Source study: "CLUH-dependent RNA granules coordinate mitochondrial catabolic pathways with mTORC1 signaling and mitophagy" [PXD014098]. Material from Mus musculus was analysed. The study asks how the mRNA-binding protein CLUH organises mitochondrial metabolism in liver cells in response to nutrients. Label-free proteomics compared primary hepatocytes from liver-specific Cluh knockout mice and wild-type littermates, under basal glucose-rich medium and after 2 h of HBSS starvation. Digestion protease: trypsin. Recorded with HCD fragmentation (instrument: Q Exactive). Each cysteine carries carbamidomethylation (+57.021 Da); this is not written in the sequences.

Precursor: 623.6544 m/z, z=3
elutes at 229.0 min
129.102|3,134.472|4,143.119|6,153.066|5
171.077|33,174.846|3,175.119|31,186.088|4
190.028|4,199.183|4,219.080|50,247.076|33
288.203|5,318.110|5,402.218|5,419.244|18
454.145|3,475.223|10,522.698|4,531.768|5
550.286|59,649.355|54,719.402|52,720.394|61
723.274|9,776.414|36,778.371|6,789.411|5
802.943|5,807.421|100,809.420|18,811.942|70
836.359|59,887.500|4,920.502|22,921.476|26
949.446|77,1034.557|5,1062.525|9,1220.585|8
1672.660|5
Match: unassigned
Neutral mass: 1867.941 Da